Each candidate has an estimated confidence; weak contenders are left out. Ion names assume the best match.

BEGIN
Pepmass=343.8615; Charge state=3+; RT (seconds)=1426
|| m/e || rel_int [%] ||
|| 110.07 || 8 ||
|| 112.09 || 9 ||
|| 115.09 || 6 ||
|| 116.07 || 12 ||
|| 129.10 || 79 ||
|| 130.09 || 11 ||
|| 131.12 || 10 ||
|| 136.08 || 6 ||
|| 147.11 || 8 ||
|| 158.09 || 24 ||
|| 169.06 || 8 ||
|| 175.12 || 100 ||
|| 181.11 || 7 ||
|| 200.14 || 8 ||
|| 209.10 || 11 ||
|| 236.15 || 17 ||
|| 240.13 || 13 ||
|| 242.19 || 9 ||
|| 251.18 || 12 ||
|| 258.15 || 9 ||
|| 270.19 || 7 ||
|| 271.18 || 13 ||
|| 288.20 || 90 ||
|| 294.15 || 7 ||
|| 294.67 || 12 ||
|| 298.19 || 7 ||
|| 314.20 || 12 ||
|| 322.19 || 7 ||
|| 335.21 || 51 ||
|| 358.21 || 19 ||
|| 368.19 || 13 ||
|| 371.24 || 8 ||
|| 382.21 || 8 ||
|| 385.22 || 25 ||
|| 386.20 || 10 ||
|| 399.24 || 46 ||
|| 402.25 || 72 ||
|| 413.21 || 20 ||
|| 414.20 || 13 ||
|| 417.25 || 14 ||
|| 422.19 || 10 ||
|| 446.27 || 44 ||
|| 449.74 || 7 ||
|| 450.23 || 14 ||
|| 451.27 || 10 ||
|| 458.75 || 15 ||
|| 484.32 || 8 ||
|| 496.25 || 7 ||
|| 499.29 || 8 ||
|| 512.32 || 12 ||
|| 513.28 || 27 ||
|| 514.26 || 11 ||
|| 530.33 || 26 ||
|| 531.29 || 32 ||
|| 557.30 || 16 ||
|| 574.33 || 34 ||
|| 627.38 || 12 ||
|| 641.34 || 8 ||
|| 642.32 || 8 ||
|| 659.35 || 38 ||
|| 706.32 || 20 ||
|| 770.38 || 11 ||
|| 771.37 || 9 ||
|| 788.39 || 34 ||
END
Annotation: 112.09: immonium R-NH3, 158.09: y1-NH3, 175.12: y1, 240.13: int KE-H2O, 242.19: b2, 258.15: int KE, 270.19: y2-H2O, 271.18: y2-NH3, 288.20: y2, 385.22: y3-NH3, 386.20: int KEGA, 402.25: y3, 449.74: y8-H2O²⁺, 450.23: y8-NH3²⁺, 458.75: y8²⁺, 499.29: b5, 513.28: y4-H2O, 514.26: y4-NH3, 531.29: y4, 641.34: y6-H2O, 642.32: y6-NH3, 659.35: y6, 770.38: y7-H2O, 771.37: y7-NH3, 788.39: y7
Peptide call: IKEGAENLR
Posterior probability: 0.50
Close rivals: LKEGAENLR - 0.50
Measured neutral mass: 1028.563 Da

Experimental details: The sample was prepared from Homo sapiens. Sample details: clinical group: histologically normal; time: adult; material: natural killer cells; extract: SDS-PAGE gel protein fractionation; method: gel fractionation, LTQ Orbitrap Elite; fraction: 07. The proteins had been digested by trypsin. The experiment used HCD for fragmentation.